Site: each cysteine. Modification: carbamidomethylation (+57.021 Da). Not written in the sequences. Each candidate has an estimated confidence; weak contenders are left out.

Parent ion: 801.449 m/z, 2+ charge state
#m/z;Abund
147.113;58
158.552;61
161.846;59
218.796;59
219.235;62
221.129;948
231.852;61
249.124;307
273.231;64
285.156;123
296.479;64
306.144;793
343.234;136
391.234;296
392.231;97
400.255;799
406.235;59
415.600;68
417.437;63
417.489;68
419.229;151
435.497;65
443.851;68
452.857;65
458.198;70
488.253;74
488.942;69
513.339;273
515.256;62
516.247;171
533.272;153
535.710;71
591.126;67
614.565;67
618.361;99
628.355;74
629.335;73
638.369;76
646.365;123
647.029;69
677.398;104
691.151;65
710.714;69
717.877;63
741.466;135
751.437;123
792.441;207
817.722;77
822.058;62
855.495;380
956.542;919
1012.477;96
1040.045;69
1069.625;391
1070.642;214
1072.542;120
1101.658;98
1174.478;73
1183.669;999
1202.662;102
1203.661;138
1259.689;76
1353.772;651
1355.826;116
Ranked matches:
#1 TFGLNLTNK(+100.02)IGPVK, 99%
Theoretical neutral mass: 1600.8825 Da
Matched intensity: 68%
Backbone bonds with an ion: 10 of 13
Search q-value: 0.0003
From protein: Ubiquinone biosynthesis monooxygenase COQ6, mitochondrial (COQ6, P53318)
Species: Saccharomyces cerevisiae
Measured neutral mass: 1600.883 Da
Order not shown by the fragments: T1-F2, N8-K9, P12-V13
Labelled peaks:
y_10 1183.669
a_2 221.129
y_8 956.542
y_4 400.255
b_3 306.144
y_12 1353.772
y_9 1069.625
y_7 855.495
b_2 249.124
a_4 391.234
y_5 513.339
parent-H2O(2+) 792.441
b_5-NH3 516.247
b_5 533.272
b_4 419.229
y_3 343.234
GLN internal 285.156
b_6-NH3 629.335
b_5-H2O 515.256
y_1 147.113

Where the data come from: Sample origin: Saccharomyces cerevisiae. Sample details: material: mitochondria (mitoplasts); genotype: wild type; extract: anti-succinyllysine enrichment. Cleavage enzyme: trypsin. Instrument = LTQ Orbitrap Elite; fragmentation = HCD.